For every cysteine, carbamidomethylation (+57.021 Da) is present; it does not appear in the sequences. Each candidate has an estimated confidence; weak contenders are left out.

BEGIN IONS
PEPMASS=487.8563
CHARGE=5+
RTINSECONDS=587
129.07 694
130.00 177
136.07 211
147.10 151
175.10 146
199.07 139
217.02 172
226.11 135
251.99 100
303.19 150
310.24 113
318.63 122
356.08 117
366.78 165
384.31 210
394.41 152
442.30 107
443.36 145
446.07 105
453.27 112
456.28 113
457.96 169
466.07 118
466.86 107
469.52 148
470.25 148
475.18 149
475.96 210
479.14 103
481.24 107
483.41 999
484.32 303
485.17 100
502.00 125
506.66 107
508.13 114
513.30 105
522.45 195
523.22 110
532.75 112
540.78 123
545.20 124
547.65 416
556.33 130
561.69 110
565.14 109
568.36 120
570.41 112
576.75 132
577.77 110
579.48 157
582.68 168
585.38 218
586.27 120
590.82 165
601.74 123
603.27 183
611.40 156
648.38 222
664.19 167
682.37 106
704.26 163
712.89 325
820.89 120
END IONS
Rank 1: KPEEPTLSEEDSKPTPNKRPR, 0.99
Chemical formula: C103H171N31O37
Theoretical neutral mass: 2434.2452 Da
Protein: Hpr1 (Hpr1, Q9VNI8)
Residues: 411-431
Taxon: Drosophila melanogaster
Precursor neutral mass: 2434.245 Da
Order not fixed by the main ion series: K1-P2, E3-T6, S8-E9, S12-K13, P14-N17, K18-P20
Ions assigned:
mz,ion
175.10,y1
556.33,y4
483.41,y8 2+
590.82,y10 2+
648.38,y11 2+
712.89,y12 2+
820.89,y14 2+
226.11,b2
682.37,b6
547.65,y14 3+ or y9 2+

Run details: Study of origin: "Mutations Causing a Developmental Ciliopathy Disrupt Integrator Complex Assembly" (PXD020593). The study covers Drosophila melanogaster and Homo sapiens. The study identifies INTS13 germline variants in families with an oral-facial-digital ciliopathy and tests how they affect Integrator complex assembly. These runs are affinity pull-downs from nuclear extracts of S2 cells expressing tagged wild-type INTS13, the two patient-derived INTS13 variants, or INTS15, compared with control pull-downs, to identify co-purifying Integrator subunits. Experimental condition: strain: S2. enzyme=trypsin. The experiment used Orbitrap Fusion as its mass spectrometer. Fragment masses are of low resolution, good to about 0.5 m/z.